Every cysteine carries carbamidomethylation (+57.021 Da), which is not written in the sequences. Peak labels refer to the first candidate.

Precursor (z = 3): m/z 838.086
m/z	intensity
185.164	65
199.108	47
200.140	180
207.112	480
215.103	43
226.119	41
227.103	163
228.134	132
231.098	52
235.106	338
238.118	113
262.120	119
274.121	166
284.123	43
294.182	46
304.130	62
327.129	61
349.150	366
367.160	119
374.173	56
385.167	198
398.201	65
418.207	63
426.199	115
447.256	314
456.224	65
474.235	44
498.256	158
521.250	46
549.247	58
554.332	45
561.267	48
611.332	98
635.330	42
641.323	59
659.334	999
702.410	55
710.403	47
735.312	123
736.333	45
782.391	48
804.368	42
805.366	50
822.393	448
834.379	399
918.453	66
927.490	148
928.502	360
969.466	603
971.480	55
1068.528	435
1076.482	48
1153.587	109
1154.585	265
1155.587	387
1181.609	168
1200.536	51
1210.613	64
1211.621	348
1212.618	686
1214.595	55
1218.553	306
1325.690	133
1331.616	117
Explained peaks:
447.256  y5
659.334  y7
822.393  y8
969.466  y9
1068.528  y10
1181.609  y11
274.121  b3
549.247  b6
735.312  b8
834.379  b9
1218.553  b13
1331.616  b14
641.323  y7-H2O
805.366  y8-NH3
1200.536  b13-H2O
521.250  a6
327.129  internal PN[Deamidated]GG
385.167  internal PGTE
426.199  internal PN[Deamidated]GGV
498.256  internal PGTEI
Sequences that fit:
- AAMAGFADVPGTEIIVFYPN[Deamidated]GGVSK (probable, 90%)
Calculated monoisotopic mass: 2511.2356 Da | Cleavages seen: 11 of 24 | Protein match: Threonine synthase (IGS65_007990, A0AAX1K1Z2) | Position in protein: 149-173 | Organism: Streptococcus mutans | Observed mass: 2511.236 Da

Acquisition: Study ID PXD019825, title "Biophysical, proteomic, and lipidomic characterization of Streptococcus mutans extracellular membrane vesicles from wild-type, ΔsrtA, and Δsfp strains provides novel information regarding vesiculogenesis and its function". organism=Streptococcus mutans serotype C. Experimental condition: material: cytoplasmic membrane; medium: Terleckyj defined medium; genotype: srtA deletion. Proteins were digested with trypsin. Recorded on Q Exactive HF.